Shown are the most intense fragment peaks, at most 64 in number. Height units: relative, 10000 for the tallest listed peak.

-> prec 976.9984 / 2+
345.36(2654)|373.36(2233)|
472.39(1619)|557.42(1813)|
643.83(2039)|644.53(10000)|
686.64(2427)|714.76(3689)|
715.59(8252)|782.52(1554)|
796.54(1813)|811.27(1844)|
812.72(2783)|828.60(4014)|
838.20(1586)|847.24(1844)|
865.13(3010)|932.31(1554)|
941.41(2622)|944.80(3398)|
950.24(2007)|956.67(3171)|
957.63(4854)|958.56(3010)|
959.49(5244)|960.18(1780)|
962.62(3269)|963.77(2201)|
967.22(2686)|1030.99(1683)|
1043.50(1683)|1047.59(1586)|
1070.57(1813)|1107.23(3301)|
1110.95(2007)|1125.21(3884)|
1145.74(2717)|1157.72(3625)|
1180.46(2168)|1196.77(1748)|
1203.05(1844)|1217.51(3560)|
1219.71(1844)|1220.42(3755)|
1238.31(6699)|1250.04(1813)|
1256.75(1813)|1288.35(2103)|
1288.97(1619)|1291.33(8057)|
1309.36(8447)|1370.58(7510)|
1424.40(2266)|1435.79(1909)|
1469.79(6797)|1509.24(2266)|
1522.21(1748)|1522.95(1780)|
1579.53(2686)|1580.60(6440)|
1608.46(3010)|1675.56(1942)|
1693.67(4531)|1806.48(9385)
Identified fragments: 373.36: y3+ | 472.39: y4+ | 644.53: y6+ or y12++ | 715.59: y7+ | 811.27: y8-NH3+ | 828.60: y8+ | 865.13: b8-H2O+ | 957.63: y9+ | 958.56: y9+ iso1 | 1070.57: y10+ | 1125.21: b10+ | 1217.51: y11+ | 1220.42: b11-H2O+ | 1238.31: b11+ | 1309.36: b12+ | 1424.40: b13+ | 1435.79: y13+ | 1522.95: y14+ | 1580.60: b15+ | 1675.56: b16-H2O+ | 1693.67: b16+
Best hit: SVDESFAM(ox)LEIAN(deam)GVIIK - 98%
Theoretical neutral mass: 1951.9812 Da; Precursor error: +0.5 ppm; Intensity explained: 41%; Backbone bonds with an ion: 12 of 17; Neutral mass: 1951.982 Da

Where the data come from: Organisms in this study: Bathymodiolus thermophilus and Bathymodiolus azoricus. Sample details: material: gill tissue. The proteins had been digested by trypsin. Expect fragment mass errors of up to 0.5 m/z.